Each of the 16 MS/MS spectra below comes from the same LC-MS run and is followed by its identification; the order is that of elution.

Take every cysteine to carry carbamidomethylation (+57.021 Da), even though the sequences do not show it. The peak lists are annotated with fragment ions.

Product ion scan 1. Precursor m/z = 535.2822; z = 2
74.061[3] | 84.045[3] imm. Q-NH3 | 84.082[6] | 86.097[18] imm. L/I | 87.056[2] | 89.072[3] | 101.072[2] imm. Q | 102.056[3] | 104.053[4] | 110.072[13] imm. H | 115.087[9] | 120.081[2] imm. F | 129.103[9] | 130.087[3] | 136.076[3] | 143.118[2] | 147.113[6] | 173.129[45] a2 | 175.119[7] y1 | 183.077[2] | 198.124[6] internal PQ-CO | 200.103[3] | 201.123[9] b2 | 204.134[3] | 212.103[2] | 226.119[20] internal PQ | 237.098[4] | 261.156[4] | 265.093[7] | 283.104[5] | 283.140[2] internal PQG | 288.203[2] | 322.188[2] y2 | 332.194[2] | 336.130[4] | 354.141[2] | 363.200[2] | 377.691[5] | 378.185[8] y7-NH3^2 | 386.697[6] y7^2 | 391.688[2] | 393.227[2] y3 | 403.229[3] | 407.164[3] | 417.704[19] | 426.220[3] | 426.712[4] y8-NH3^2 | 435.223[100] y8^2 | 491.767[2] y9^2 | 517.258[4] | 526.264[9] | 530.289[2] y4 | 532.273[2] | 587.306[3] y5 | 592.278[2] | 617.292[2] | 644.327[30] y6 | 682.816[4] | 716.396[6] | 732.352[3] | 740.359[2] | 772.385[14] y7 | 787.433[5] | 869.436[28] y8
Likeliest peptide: SLPQGGHAFR (0.99)

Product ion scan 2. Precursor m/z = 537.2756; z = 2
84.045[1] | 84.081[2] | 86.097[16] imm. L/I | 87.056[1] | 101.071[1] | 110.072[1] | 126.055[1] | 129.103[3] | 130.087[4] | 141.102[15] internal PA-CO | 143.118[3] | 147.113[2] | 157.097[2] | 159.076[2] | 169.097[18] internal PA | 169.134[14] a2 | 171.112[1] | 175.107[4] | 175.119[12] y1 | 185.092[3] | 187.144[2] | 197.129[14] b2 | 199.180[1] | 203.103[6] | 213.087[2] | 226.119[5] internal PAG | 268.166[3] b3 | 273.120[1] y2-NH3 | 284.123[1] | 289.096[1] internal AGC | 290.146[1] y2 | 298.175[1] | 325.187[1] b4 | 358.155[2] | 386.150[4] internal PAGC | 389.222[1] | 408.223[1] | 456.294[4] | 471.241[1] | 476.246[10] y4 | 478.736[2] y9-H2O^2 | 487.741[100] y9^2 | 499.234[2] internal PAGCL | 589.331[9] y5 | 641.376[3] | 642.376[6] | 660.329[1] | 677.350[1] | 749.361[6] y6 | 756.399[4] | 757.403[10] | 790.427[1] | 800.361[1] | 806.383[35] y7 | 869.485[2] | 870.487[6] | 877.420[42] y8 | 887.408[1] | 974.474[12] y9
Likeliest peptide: VPAGCLSVDR (0.99)

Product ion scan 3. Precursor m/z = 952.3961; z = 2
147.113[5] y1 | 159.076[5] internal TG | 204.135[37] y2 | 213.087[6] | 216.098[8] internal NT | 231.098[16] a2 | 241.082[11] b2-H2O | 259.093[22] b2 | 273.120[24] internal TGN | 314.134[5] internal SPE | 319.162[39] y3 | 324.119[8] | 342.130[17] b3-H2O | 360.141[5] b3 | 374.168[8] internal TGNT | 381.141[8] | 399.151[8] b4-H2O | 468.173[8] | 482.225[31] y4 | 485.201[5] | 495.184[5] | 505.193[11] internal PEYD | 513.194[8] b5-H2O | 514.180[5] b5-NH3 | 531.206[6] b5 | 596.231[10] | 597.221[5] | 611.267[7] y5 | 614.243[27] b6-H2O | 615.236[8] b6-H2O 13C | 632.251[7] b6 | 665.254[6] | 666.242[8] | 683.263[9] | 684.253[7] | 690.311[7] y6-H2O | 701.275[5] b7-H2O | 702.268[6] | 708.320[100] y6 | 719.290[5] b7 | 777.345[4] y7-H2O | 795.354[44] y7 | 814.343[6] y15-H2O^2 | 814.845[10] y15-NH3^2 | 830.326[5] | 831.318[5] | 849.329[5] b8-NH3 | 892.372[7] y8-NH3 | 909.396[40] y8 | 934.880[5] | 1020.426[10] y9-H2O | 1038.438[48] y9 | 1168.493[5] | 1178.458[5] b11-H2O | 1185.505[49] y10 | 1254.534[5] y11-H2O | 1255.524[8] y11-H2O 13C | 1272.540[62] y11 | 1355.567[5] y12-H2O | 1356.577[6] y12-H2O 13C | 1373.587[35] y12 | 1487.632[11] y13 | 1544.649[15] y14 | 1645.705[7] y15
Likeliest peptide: EETGNTSFENSPEYDGK (0.99)

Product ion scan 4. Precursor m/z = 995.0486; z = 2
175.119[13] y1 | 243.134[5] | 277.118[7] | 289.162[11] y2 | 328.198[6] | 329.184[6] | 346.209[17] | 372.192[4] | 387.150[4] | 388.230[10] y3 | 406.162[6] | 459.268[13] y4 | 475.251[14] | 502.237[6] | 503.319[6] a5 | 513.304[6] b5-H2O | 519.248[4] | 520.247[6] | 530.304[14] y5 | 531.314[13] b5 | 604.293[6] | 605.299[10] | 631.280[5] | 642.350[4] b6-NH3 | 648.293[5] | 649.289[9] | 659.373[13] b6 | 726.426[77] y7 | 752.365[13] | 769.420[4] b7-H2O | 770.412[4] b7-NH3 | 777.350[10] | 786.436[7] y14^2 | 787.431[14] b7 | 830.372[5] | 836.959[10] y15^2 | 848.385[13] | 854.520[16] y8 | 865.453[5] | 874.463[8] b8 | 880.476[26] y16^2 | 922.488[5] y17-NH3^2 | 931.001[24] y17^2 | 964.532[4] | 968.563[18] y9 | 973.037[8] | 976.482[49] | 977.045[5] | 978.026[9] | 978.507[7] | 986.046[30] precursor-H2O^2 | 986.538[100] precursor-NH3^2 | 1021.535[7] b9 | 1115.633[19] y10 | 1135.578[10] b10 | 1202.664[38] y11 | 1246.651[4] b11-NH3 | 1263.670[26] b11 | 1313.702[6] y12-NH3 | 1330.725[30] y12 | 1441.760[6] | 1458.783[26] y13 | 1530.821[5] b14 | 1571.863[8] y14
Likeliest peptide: KTSTLQQSFNKPVAAVNR (0.99)

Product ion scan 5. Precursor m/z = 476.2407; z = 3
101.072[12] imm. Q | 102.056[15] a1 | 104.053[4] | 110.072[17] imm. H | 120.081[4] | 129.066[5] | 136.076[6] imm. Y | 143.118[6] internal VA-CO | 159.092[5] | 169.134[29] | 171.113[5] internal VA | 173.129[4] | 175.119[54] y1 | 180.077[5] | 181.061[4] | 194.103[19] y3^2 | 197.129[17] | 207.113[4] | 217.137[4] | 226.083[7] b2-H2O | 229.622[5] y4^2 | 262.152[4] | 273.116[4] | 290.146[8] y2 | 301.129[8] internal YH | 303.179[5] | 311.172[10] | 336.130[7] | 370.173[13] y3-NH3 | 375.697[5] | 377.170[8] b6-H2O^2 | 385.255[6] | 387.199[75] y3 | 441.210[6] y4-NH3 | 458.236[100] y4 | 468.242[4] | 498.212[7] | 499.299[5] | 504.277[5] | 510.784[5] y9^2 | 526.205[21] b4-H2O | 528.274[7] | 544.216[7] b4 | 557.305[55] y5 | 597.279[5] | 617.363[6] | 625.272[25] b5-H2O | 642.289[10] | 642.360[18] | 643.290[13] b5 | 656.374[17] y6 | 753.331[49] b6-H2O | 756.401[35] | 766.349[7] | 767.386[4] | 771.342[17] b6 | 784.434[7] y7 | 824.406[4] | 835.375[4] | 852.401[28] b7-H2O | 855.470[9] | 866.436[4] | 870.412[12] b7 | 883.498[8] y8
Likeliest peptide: ENYHVQVVAPDR (0.99)

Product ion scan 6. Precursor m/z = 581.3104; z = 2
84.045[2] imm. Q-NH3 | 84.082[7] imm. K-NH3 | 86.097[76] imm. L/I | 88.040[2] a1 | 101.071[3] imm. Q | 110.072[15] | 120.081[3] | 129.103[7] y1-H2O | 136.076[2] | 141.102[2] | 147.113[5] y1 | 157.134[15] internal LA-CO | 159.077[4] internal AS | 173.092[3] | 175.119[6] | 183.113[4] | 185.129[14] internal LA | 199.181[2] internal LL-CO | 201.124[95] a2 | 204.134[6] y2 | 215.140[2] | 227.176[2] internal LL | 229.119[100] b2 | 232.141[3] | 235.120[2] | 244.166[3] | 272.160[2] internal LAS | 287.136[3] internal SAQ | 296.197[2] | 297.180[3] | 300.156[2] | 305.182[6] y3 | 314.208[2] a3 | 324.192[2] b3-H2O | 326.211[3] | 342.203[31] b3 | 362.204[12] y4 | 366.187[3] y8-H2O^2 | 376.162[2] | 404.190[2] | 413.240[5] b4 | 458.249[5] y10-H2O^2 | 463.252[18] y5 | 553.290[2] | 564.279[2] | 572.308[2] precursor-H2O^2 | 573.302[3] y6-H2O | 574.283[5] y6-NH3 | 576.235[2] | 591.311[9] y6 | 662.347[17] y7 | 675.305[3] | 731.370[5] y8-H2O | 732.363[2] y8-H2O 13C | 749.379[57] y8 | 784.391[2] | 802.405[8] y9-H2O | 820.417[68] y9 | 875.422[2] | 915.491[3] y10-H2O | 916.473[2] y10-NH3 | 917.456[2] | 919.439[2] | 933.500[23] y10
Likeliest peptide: DLLASAQTGTGK (0.99)

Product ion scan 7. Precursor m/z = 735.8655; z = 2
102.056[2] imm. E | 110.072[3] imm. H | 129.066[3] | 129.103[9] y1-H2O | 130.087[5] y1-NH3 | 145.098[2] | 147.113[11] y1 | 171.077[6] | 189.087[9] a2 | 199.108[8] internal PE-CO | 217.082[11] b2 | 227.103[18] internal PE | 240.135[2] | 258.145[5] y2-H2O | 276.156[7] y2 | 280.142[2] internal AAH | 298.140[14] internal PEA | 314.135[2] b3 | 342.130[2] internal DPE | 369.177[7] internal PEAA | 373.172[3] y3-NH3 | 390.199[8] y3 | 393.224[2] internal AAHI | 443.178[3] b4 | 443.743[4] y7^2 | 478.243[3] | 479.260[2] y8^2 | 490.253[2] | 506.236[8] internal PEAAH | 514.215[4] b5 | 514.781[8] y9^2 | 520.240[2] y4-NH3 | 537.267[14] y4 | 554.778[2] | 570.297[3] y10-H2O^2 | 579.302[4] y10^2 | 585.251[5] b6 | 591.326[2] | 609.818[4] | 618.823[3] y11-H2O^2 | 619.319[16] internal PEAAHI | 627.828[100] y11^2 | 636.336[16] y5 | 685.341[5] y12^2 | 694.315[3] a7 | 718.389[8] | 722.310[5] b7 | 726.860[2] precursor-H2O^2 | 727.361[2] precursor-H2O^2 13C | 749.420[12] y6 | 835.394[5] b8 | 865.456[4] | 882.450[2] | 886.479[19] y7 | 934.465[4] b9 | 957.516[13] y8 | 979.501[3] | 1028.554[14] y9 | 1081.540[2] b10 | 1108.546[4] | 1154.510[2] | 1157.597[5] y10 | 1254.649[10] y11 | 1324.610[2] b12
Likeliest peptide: TDPEAAHIVFNEK (0.99)

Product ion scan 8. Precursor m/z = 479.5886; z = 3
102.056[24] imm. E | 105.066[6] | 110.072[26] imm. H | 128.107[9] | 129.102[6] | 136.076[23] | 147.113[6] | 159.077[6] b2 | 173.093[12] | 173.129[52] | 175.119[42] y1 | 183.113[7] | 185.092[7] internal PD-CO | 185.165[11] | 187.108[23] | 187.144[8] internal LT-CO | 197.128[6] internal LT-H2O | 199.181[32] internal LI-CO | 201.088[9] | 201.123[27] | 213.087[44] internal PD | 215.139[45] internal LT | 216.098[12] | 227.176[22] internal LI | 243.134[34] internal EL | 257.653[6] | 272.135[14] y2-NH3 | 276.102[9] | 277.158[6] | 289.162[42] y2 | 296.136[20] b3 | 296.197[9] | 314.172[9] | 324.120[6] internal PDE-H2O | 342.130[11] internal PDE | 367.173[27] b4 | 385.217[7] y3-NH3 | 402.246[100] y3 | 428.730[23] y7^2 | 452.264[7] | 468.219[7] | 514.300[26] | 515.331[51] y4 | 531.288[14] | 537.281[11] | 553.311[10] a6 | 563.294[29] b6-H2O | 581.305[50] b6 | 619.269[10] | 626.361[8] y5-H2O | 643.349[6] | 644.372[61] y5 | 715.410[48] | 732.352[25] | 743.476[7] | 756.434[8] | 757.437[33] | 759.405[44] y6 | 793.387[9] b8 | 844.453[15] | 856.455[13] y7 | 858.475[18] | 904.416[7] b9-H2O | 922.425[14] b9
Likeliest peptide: TGHALTPDELINR (0.99)

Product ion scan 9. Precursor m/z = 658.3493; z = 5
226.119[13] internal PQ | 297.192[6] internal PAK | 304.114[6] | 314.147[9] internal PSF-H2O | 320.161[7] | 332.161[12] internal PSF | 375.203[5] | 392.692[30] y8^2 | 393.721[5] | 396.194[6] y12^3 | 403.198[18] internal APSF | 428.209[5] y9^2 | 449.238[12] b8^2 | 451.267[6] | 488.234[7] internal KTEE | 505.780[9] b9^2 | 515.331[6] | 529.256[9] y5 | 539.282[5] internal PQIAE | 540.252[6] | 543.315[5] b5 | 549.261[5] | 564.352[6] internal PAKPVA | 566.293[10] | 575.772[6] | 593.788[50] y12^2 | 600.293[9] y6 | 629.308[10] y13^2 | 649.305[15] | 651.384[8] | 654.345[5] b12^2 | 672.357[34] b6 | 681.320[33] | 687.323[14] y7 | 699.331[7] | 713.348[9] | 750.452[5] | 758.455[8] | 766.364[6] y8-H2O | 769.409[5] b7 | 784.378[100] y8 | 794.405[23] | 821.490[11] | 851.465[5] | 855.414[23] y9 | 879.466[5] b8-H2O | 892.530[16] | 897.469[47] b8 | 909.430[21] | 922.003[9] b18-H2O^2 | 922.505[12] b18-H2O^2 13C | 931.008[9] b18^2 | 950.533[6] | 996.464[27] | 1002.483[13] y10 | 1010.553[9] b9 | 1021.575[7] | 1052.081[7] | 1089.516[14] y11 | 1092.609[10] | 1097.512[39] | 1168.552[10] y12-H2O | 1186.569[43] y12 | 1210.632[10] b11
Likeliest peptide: ALKTEEPQIAEPAKPVASVAAPSFAPSAGGHMK (0.99)

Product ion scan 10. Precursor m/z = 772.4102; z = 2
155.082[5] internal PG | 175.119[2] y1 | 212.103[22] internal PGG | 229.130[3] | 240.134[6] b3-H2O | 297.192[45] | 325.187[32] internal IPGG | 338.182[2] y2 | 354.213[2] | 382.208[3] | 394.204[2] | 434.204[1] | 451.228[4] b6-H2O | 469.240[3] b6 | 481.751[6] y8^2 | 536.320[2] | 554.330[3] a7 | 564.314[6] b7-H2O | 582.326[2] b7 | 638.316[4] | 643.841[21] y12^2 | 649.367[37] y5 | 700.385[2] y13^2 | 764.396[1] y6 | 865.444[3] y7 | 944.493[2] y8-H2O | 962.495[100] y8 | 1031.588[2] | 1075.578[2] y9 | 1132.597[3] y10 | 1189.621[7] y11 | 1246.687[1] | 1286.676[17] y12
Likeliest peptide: GSIPGGIPTDPTIYR (0.99)

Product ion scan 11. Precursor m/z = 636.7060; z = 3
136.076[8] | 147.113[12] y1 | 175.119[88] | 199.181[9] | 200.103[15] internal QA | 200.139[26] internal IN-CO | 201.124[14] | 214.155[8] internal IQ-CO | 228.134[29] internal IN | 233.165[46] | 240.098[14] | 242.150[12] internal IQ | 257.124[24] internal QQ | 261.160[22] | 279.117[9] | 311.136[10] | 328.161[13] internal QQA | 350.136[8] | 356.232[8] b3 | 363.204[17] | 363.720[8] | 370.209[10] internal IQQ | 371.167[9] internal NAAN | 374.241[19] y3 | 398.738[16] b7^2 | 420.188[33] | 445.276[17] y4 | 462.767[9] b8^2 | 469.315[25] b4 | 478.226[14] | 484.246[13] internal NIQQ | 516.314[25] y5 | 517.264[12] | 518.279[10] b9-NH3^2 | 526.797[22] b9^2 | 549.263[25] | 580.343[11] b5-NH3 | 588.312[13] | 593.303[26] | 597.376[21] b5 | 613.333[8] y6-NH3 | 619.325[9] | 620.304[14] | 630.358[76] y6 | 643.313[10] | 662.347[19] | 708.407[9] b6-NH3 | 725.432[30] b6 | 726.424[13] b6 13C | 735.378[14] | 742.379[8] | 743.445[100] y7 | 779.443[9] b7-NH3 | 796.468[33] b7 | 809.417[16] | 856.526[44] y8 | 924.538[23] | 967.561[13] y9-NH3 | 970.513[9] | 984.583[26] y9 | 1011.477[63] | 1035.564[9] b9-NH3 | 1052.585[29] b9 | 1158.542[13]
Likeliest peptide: KINIQQAQQIINAANLK (0.99)

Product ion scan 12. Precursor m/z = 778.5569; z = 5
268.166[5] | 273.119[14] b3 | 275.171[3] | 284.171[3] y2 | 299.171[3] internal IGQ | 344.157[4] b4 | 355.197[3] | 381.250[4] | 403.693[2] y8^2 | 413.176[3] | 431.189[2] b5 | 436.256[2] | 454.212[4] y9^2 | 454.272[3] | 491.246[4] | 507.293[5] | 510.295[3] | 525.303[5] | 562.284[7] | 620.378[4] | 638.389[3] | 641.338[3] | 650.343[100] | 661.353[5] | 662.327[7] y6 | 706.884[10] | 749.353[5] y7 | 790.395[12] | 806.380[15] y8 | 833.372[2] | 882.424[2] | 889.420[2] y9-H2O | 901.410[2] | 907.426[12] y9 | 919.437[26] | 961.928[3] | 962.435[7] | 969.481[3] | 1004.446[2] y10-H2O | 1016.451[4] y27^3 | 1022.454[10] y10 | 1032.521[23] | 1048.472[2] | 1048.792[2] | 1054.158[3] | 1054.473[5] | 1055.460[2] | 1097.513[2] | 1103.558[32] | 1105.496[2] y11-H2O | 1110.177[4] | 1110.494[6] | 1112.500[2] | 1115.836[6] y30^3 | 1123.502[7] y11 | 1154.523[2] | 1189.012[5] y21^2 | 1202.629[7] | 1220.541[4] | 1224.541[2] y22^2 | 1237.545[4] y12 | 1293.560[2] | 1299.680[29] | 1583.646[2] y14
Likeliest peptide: NSAASIGQLYDALHAPETHDTLCWNTDTGSGGYTHK (0.90)
Probable co-eluting peptide: GSLPVALEEVATDGAK (2+, m/z 778.91): y3 (275.171), b4 (355.197), b5 (454.272), y5 (491.246), b6 (525.303), y6 (562.284), b7 (638.389), y7 (661.353), y8 (790.395), y9 (919.437), y10 (1032.521), y11 (1103.558), y12 (1202.629), y13 (1299.680)

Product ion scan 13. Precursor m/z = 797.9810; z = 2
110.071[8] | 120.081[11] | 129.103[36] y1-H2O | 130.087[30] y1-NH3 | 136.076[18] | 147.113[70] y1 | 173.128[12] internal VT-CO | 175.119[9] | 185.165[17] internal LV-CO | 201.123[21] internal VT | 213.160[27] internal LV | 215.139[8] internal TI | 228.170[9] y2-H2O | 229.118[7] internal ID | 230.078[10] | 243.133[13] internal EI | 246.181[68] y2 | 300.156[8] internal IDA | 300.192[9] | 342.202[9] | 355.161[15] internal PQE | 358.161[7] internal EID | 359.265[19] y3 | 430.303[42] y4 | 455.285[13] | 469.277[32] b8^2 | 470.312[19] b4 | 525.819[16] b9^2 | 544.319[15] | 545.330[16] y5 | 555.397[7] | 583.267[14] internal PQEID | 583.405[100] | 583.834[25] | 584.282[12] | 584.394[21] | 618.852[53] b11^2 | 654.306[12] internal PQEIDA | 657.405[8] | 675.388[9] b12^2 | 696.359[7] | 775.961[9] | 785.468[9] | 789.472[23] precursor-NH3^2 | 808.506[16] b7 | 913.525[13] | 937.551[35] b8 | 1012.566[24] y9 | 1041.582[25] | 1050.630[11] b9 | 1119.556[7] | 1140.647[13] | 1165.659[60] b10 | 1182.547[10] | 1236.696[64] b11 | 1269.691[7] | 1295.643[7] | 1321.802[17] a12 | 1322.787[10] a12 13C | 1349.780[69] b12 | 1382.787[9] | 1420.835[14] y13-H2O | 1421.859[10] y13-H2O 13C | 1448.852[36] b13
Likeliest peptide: RVTILPQEIDALVK (0.99)

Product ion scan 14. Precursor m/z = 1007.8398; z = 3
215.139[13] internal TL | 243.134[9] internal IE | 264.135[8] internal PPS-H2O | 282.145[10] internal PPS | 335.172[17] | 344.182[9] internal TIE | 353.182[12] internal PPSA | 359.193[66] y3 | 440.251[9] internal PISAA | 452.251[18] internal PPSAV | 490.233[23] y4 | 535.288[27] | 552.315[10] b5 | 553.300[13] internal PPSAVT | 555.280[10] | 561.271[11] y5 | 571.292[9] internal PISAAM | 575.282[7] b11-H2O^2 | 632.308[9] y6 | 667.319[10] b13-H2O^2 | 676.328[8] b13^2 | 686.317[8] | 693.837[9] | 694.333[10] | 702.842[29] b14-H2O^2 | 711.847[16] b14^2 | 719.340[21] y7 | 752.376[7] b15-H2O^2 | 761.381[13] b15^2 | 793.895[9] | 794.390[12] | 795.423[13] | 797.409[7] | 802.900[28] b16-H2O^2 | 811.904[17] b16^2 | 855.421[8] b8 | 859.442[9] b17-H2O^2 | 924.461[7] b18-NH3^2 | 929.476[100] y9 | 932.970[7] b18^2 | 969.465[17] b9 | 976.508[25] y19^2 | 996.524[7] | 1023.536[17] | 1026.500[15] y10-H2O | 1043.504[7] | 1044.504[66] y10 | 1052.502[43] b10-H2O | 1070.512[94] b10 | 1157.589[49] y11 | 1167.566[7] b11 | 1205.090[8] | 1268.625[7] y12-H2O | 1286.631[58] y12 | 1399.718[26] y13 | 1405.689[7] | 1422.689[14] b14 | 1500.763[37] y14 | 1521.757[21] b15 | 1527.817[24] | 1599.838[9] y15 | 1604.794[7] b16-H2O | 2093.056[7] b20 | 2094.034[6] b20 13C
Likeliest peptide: ISTLHSTDNTPPSAVTIELDPISAAMPDK (0.99)

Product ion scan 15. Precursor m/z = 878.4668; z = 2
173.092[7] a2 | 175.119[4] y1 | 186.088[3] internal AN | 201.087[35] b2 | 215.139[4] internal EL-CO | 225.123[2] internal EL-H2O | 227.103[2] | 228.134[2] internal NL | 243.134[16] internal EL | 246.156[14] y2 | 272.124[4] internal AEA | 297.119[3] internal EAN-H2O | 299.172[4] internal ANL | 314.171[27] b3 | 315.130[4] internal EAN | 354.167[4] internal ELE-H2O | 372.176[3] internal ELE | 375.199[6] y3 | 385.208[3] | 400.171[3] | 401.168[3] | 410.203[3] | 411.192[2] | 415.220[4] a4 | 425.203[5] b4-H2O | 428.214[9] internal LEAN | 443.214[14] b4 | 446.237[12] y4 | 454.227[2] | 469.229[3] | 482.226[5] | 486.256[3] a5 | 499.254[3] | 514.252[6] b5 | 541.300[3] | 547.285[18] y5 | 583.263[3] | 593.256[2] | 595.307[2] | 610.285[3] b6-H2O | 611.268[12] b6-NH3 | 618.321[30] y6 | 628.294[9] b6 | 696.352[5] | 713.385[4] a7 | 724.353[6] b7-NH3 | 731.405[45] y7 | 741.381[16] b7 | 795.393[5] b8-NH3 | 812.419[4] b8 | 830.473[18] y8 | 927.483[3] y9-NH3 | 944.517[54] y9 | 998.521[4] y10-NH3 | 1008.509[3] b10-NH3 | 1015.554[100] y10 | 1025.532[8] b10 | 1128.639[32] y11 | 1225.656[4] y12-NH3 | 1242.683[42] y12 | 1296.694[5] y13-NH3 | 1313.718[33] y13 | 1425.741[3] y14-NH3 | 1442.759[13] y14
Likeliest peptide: AELEANLANVLATAEAR (0.99)

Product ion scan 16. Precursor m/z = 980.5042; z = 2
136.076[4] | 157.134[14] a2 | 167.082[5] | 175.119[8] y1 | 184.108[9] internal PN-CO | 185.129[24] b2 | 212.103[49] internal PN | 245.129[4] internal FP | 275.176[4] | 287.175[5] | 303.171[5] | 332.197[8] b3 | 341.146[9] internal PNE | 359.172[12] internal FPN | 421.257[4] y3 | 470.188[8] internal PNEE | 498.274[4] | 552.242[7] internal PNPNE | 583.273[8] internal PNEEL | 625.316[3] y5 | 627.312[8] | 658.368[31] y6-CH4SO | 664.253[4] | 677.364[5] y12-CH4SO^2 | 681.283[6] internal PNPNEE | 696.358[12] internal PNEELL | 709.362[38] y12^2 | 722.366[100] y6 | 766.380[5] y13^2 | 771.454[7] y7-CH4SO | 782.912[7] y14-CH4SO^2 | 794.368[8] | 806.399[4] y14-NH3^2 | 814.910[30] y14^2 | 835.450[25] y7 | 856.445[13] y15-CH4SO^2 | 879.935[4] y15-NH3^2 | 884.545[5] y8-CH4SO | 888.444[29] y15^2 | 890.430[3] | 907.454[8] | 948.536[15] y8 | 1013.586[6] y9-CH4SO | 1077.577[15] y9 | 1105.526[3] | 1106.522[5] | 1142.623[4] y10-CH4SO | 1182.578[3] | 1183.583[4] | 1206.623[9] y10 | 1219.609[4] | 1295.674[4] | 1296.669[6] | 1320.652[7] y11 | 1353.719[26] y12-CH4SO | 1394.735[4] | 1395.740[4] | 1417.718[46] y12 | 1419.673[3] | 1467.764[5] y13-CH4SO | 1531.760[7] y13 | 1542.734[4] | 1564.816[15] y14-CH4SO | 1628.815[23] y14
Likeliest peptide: AIFPNPNEELLPGM(ox)FVR (0.99)

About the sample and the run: Source species: Photorhabdus laumondii. The study examines how the Hfq-dependent small RNA ArcZ controls specialized metabolite production in entomopathogenic bacteria by base-pairing with the mRNA of the repressor HexA. Label-free proteomics of bacterial cell pellets was used alongside transcriptomics to describe the regulon. Digestion was done with trypsin. Analysis was carried out on Q Exactive.